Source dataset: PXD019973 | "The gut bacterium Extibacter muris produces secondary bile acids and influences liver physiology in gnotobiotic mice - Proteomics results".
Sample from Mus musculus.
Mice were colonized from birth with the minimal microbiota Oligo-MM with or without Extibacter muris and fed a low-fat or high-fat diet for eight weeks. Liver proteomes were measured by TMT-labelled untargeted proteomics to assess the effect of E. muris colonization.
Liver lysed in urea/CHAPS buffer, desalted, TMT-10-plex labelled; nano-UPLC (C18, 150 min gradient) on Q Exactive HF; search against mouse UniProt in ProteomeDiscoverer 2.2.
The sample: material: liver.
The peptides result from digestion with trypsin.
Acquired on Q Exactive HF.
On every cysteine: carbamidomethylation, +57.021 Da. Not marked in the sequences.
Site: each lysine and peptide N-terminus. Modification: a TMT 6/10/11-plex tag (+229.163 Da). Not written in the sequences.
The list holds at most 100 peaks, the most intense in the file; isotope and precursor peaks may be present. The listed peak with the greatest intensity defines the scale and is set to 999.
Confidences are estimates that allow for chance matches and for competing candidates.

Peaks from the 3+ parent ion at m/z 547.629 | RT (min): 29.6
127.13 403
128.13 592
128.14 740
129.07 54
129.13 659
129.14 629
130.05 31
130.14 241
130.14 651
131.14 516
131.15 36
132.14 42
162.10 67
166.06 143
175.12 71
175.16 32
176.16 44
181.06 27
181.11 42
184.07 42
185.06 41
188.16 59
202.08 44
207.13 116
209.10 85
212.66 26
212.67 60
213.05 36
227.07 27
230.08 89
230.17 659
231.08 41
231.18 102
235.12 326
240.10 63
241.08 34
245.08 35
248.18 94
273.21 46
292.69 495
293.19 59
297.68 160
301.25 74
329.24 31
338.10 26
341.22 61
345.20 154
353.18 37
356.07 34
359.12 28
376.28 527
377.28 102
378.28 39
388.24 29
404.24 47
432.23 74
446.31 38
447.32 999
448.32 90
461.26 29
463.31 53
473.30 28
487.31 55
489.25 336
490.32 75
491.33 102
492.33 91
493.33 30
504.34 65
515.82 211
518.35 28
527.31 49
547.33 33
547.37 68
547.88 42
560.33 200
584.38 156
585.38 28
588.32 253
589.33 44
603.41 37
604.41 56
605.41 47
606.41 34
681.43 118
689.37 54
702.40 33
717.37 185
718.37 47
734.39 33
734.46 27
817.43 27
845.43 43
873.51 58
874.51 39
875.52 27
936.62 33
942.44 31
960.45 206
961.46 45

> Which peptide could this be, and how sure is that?
DSGVEQDPHAK
Confidence in the match: confident

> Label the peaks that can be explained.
{"127.13": "reporter", "128.13": "reporter", "128.14": "reporter", "129.13": "reporter", "129.14": "reporter", "130.14": "reporter", "130.14": "reporter", "131.14": "reporter", "131.15": "reporter", "132.14": "reporter 13C", "181.11": "internal HA-CO", "207.13": "internal PH-CO", "209.10": "internal HA", "230.17": "tag ion", "231.18": "tag ion 13C", "235.12": "internal PH", "292.69": "y3++", "293.19": "y3++ 13C", "341.22": "y4++", "345.20": "b1", "376.28": "y1", "377.28": "y1 13C", "378.28": "y1 13C2", "404.24": "a2", "432.23": "b2", "447.32": "y2", "448.32": "y2 13C", "461.26": "a3", "489.25": "b3", "560.33": "a4", "584.38": "y3", "585.38": "y3 13C", "588.32": "b4", "589.33": "b4 13C", "681.43": "y4", "689.37": "a5", "717.37": "b5", "718.37": "b5 13C", "817.43": "a6", "845.43": "b6", "942.44": "b7-H2O", "960.45": "b7", "961.46": "b7 13C"}

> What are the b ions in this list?
b1, b2, b3, b4, b5, b6 and b7.

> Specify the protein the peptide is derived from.
Thioredoxin domain-containing protein 5 (Txndc5, Q91W90), residues 39 to 49.

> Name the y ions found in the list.
y1, y2, y3 and y4.

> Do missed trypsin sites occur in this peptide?
No, none.